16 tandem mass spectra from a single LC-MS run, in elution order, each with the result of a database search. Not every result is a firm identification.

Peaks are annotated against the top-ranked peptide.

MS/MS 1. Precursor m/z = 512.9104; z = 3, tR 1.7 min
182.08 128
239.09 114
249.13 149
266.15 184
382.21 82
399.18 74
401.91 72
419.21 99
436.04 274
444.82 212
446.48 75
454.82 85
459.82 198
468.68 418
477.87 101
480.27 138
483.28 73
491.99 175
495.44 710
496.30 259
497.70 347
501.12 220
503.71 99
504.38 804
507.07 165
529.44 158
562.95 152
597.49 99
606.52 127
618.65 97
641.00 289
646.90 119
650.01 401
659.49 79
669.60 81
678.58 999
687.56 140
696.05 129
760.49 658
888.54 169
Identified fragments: none
Shortlist: none found

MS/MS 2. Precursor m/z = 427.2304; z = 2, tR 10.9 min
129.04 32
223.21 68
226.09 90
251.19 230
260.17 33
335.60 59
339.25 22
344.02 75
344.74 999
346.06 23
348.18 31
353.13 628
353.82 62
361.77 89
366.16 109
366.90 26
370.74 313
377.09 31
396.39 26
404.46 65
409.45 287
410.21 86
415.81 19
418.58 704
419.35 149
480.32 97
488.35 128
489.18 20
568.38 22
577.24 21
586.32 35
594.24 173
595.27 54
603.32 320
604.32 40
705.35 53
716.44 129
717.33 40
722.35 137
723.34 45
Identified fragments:
m/z 260.17: y2
m/z 488.35: y4
m/z 603.32: y5
m/z 716.44: y6
m/z 251.19: b2
m/z 366.16: b3
m/z 480.32: b4
m/z 594.24: b5
m/z 722.35: b6
m/z 361.77: b6(2+)
m/z 586.32: y5-NH3
m/z 348.18: b3-H2O
m/z 577.24: b5-NH3
m/z 705.35: b6-NH3
m/z 223.21: a2
m/z 418.58: precursor-H2O(2+)
m/z 489.18: y4 M+1
m/z 595.27: b5 M+1
m/z 604.32: y5 M+1
m/z 717.33: y6 M+1
m/z 723.34: b6 M+1
Shortlist:
1. HLDNNKL [99%]
Molecular formula: C36H60N12O12
Precursor error: +1.0 ppm
Explained intensity: 46%

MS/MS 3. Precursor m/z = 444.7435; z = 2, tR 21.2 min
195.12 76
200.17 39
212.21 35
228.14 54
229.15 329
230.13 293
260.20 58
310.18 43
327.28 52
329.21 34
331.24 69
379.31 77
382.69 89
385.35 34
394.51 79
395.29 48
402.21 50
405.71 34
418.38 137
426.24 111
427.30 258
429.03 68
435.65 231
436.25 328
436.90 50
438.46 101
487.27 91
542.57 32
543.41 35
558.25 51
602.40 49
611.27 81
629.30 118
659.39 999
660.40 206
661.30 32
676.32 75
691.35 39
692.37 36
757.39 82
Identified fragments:
m/z 260.20: y2
m/z 331.24: y3
m/z 487.27: y5
m/z 602.40: y6
m/z 659.39: y7
m/z 230.13: b2
m/z 402.21: b4
m/z 558.25: b6
m/z 629.30: b7
m/z 757.39: b8
m/z 212.21: b2-H2O
m/z 611.27: b7-H2O
m/z 435.65: precursor-H2O(2+)
m/z 660.40: y7 M+1
Shortlist:
1. TQGDGVAKL [99%]
Molecular formula: C37H65N11O14
Precursor error: +1.4 ppm
Explained intensity: 51%
Protein: Complement C3 (C3, P01024)

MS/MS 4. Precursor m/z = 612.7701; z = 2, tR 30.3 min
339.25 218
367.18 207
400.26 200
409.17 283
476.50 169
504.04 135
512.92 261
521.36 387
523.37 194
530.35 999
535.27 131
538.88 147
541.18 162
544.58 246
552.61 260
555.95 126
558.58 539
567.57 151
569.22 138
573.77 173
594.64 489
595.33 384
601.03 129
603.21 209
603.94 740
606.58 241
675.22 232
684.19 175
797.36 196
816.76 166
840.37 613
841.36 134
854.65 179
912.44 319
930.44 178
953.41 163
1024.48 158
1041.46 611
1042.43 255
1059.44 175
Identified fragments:
m/z 684.19: y5
m/z 840.37: y6
m/z 953.41: y7
m/z 1024.48: y8
m/z 512.92: y8(2+)
m/z 541.18: b5
m/z 930.44: b8
m/z 1059.44: b9
m/z 530.35: b9(2+)
m/z 367.18: b4-H2O
m/z 523.37: b5-H2O
m/z 797.36: b7-H2O
m/z 912.44: b8-H2O
m/z 1041.46: b9-H2O
m/z 603.94: precursor-H2O(2+)
m/z 841.36: y6 M+1
Shortlist:
1. EAAIRNC(cam)DEF [99%]
Molecular formula: C50H77N15O19S
Precursor error: +1.3 ppm
Explained intensity: 49%
Protein: Cytoplasmic aconitate hydratase (ACO1, P21399)

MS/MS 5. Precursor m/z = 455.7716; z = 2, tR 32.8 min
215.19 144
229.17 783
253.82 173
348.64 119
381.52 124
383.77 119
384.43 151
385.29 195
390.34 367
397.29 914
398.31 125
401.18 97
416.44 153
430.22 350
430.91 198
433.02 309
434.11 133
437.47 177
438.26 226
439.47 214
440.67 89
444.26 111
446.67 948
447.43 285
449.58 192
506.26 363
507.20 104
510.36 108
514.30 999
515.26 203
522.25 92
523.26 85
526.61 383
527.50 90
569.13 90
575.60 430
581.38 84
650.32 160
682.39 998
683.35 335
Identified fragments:
m/z 229.17: y2
m/z 385.29: y3
m/z 514.30: y4
m/z 397.29: b4
m/z 682.39: b6
m/z 390.34: b7(2+)
m/z 446.67: precursor-H2O(2+)
m/z 398.31: b4 M+1
m/z 515.26: y4 M+1
m/z 683.35: b6 M+1
Shortlist:
1. VSIPERPL [35%]
2. something unlisted [65%]

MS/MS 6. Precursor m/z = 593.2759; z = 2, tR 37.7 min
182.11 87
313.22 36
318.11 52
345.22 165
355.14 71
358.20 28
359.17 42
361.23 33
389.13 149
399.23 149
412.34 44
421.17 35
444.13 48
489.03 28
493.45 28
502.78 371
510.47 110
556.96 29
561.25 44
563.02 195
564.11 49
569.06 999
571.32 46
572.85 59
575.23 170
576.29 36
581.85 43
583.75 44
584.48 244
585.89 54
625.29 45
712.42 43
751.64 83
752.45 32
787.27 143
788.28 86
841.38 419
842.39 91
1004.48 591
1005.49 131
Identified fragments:
m/z 182.11: y1
m/z 345.22: y2
m/z 561.25: y4
m/z 787.27: y6
m/z 399.23: b3
m/z 625.29: b5
m/z 712.42: b6
m/z 841.38: b7
m/z 421.17: b7(2+)
m/z 1004.48: b8
m/z 502.78: b8(2+)
m/z 584.48: precursor-H2O(2+)
m/z 788.28: y6 M+1
m/z 842.39: b7 M+1
m/z 1005.49: b8 M+1
Shortlist:
1. RLEPESEYY [90%]
Molecular formula: C53H76N12O19
Precursor error: +1.9 ppm
Explained intensity: 51%
Protein: Angiopoietin-related protein 2 (ANGPTL2, Q9UKU9)

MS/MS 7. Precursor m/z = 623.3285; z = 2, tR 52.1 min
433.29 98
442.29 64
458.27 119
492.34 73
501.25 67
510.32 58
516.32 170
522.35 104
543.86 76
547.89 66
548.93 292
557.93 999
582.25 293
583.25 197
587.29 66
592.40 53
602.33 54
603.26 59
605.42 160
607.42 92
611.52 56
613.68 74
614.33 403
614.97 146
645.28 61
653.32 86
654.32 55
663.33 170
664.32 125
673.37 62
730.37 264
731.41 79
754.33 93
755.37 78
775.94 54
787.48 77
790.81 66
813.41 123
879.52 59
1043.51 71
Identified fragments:
m/z 516.32: y5
m/z 587.29: y6
m/z 813.41: y8
m/z 433.29: b3
m/z 730.37: b6
m/z 1043.51: b9
m/z 522.35: b9(2+)
m/z 557.93: b10(2+) or y10-H2O(2+)
m/z 614.33: precursor-H2O(2+)
m/z 731.41: b6 M+1
Shortlist:
1. LYRPEAPDTAL [90%]
Molecular formula: C56H88N14O18
Precursor error: +1.9 ppm
Explained intensity: 44%
Protein: Immunoglobulin superfamily member 8 (IGSF8, Q969P0)

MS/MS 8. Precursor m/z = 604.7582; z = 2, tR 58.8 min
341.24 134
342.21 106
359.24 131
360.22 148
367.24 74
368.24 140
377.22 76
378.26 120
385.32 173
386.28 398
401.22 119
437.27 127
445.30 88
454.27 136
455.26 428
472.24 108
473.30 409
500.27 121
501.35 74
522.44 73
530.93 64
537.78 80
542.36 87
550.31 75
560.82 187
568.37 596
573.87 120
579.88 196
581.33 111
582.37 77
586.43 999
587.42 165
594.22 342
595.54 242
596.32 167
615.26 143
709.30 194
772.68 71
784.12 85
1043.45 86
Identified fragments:
m/z 594.22: y5
m/z 709.30: y6
m/z 386.28: b4
m/z 500.27: b5
m/z 615.26: b6
m/z 1043.45: b10
m/z 368.24: b4-H2O
m/z 472.24: a5
Shortlist:
1. GTLNNDPTDDF [85%]
2. something unlisted [15%]
Molecular formula: C50H73N13O22
Precursor error: +2.1 ppm
Explained intensity: 21%
Protein: Sushi domain-containing protein 2 (SUSD2, Q9UGT4)

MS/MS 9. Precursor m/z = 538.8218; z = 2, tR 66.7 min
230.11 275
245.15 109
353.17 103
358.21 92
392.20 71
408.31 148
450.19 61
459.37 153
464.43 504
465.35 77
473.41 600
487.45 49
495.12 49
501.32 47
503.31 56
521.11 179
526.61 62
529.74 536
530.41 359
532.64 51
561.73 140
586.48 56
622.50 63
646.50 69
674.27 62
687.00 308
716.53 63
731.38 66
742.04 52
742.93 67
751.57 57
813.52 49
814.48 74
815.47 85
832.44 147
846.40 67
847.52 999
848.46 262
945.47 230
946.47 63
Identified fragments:
m/z 245.15: y2
m/z 459.37: y4
m/z 622.50: y5
m/z 847.52: y7
m/z 230.11: b2
m/z 731.38: b6
m/z 832.44: b7
m/z 945.47: b8
m/z 473.41: b8(2+)
m/z 814.48: b7-H2O
m/z 815.47: b7-NH3
m/z 529.74: precursor-H2O(2+)
m/z 848.46: y7 M+1
m/z 946.47: b8 M+1
Shortlist:
1. TQPKYITIL [98%]
Molecular formula: C51H85N11O14
Precursor error: +1.2 ppm
Explained intensity: 56%
Protein: Protocadherin Fat 4 (FAT4, Q6V0I7)

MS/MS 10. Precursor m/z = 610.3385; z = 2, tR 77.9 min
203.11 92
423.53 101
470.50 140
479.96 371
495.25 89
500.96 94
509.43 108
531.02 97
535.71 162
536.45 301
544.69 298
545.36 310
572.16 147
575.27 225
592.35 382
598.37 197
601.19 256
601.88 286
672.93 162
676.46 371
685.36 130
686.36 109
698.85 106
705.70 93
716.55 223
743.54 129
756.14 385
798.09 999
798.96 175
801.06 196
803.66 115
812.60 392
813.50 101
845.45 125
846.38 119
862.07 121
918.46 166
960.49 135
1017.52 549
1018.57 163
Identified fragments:
m/z 203.11: y2
m/z 845.45: y9
m/z 918.46: b9
m/z 1017.52: b10
m/z 509.43: b10(2+)
m/z 601.19: precursor-H2O(2+)
m/z 1018.57: b10 M+1
Shortlist:
1. FKVNSDGGLVAL [90%]
Molecular formula: C55H90N14O17
Precursor error: +1.3 ppm
Explained intensity: 17%
Protein: Cadherin-13 (CDH13, P55290)

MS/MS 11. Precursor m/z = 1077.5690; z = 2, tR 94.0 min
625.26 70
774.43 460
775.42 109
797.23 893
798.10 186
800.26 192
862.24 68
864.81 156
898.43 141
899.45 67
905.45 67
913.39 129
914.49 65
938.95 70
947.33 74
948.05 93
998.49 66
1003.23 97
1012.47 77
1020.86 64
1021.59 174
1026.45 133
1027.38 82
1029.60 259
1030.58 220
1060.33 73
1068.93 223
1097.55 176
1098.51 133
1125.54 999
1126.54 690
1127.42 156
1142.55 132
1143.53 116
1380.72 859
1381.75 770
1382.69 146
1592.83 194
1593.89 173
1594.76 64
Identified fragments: none
Shortlist: not identified

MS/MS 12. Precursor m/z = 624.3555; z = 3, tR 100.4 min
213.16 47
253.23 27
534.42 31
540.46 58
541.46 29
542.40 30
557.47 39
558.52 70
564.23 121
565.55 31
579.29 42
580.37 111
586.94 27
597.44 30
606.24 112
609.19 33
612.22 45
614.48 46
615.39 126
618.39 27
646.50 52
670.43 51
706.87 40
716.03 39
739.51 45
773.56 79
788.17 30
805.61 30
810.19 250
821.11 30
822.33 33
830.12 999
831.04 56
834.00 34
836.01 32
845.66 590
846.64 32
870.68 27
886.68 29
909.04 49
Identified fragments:
m/z 253.23: y2
m/z 580.37: y5
m/z 716.03: y13(2+)
m/z 773.56: y14(2+)
m/z 830.12: y15(2+)
m/z 886.68: y16(2+)
m/z 213.16: b2
m/z 540.46: b5
m/z 646.50: b12(2+)
m/z 810.19: b15(2+)
m/z 845.66: b16(2+)
m/z 564.23: b16(3+)
Shortlist:
1. VIIDVKPKDLGLPTEAY [98%]
Molecular formula: C87H143N19O26
Precursor error: -0.3 ppm
Explained intensity: 67%
Protein: 26S proteasome non-ATPase regulatory subunit 7 (PSMD7, P51665)

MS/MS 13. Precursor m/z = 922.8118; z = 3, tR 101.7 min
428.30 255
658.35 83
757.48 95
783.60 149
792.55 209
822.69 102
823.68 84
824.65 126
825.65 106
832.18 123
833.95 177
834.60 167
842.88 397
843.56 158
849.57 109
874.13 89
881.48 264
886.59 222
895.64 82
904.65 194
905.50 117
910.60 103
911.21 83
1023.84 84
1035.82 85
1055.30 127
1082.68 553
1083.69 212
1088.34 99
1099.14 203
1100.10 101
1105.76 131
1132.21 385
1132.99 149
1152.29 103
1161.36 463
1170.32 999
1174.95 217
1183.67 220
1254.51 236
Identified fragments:
m/z 849.57: b15(2+)
m/z 1174.95: b20(2+)
m/z 658.35: y6-H2O
m/z 904.65: b16-H2O(2+)
Shortlist:
1. DQKQLQSGKALADWKQKHEESQAL [60%]
2. something unlisted [40%]

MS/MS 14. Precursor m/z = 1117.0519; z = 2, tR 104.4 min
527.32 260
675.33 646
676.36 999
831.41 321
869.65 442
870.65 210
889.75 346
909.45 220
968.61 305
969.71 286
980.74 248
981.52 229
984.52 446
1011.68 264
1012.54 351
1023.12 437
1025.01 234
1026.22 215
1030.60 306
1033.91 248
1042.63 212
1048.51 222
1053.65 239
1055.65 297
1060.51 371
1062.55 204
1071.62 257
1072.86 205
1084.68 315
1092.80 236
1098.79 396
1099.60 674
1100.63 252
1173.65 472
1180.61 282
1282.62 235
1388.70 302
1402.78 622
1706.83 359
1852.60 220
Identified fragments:
m/z 831.41: y8
m/z 1060.51: y10
m/z 1706.83: y16
m/z 527.32: b5
m/z 1173.65: b11
m/z 1402.78: b13
Shortlist:
1. QLLGDPPPQQVTQTDDPDVGL [60%]
2. something unlisted [40%]

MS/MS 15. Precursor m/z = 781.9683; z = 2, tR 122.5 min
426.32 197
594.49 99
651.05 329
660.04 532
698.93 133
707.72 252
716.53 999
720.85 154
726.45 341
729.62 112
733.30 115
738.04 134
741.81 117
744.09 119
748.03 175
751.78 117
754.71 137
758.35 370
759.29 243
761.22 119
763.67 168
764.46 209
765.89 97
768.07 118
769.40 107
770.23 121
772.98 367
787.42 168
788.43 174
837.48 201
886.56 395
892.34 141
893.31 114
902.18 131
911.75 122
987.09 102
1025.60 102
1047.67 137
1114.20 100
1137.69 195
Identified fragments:
m/z 726.45: y7
m/z 1137.69: y11
m/z 426.32: b4
m/z 837.48: b8
m/z 1047.67: b10
m/z 660.04: b13(2+)
m/z 716.53: b14(2+)
m/z 772.98: precursor-H2O(2+)
Shortlist:
1. RVGIPENAPIGTLLL [90%]
Molecular formula: C71H123N19O20
Precursor error: +1.8 ppm
Explained intensity: 37%
Protein: Protocadherin gamma-C5 (PCDHGC5, Q9Y5F6)

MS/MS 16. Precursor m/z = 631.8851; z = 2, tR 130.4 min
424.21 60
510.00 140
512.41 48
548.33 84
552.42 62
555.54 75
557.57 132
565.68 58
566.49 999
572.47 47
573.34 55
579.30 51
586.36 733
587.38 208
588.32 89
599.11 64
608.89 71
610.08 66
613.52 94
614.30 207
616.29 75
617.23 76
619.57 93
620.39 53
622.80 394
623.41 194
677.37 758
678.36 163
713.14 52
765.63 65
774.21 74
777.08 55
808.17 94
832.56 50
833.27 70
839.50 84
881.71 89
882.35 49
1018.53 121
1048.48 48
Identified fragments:
m/z 586.36: y5
m/z 839.50: y8
m/z 424.21: b4
m/z 677.37: b7
m/z 1018.53: b10
m/z 510.00: b10(2+)
m/z 566.49: b11(2+)
m/z 622.80: precursor-H2O(2+)
m/z 587.38: y5 M+1
m/z 678.36: b7 M+1
Shortlist:
1. RPGLPGVPPFLL [90%]
Molecular formula: C62H99N15O13
Precursor error: +0.8 ppm
Explained intensity: 61%
Protein: Putative hydrolase DDAH2 (DDAH2, O95865)

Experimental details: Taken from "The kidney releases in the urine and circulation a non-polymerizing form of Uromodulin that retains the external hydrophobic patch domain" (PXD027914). The sample derives from Homo sapiens. Experimental condition: method: Orbitrap Fusion Lumos, chymotrypsin digest, CID. Digest: chymotrypsin. Fragmentation method: CID. Fragment masses are of low resolution, good to about 0.5 m/z.